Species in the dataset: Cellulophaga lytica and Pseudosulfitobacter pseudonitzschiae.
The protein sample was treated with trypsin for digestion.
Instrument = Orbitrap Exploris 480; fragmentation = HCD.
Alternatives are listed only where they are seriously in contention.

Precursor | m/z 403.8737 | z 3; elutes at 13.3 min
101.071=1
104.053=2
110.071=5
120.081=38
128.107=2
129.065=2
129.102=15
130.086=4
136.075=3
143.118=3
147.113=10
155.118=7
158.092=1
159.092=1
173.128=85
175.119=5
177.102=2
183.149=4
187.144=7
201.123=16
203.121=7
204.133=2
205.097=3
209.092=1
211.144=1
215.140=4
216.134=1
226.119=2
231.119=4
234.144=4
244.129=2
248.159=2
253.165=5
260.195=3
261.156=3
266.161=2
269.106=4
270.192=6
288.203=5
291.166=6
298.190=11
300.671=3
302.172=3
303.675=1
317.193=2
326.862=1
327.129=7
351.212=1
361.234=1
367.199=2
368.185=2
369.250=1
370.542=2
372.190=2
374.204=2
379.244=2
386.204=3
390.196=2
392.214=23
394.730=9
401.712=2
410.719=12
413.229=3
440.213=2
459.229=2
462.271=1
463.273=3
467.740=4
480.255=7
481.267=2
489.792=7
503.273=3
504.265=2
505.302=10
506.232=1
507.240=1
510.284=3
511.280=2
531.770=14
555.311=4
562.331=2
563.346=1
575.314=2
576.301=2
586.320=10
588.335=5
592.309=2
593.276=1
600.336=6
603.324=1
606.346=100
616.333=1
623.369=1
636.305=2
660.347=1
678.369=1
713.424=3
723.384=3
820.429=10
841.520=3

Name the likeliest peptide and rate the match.
FGANPDKYAAR
Chance of being right: 99%

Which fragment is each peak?
175.119: y1; 317.193: y3; 480.255: y4; 723.384: y6; 820.429: y7; 410.719: y7++; 467.740: y8++; 531.770: y10++; 205.097: b2; 158.092: y1-NH3; 401.712: y7-H2O++; 459.229: y8-NH3++; 177.102: a2; 120.081: imm F; 136.075: imm Y
Apparently also in the isolation window: SITITGSK, charge 2, m/z 403.74; its peaks: 147.113: y1; 201.123: b2; 234.144: y2; 291.166: y3; 302.172: b3; 392.214: y4; 606.346: y6